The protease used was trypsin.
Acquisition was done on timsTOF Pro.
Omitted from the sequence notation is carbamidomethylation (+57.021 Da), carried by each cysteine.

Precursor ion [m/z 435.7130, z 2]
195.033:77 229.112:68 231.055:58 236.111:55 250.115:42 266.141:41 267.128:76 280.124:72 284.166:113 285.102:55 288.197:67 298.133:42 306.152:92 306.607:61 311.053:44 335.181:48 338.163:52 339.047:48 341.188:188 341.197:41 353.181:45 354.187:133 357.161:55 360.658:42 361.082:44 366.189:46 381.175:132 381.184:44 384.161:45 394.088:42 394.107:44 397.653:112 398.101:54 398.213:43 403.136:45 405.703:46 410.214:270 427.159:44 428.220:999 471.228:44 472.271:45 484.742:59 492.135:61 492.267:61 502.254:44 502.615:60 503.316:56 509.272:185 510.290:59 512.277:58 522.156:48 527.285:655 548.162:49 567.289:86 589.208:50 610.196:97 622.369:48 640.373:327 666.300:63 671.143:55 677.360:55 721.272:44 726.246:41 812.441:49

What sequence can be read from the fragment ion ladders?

Precursor record: m/z 435.7130 | charge 2+ | neutral mass 869.411 Da.

y-ion ladder, read starting at the C-terminus, from H2O plus a proton (19.018):
y2 284.166: +265.148 = perhaps H + K (order unknown)
y3 341.197: +57.031 = G
y4 428.220: +87.023 = S
y5 527.285: +99.065 = V
y6 640.373: +113.088 = L/I
How far from the last y ion to MH+? 230.05 = tentatively D + D

That gives [gap 230.05]LVSG[gap 265.148]; these steps do not settle the rest. L is written for L/I.

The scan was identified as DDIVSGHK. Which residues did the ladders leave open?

Gap 230.05 -> DD (230.054)
Gap 265.148 -> HK (265.154)
Its calculated mass is 869.424 Da, and the precursor gives 869.411.

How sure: confident
Assigned peaks:
y4: 428.220
y5: 527.285
y6: 640.373
y4-H2O: 410.214
y5-H2O: 509.272
y2: 284.166
b2: 231.055
y6-H2O: 622.369
int VSGH: 381.184
y3: 341.197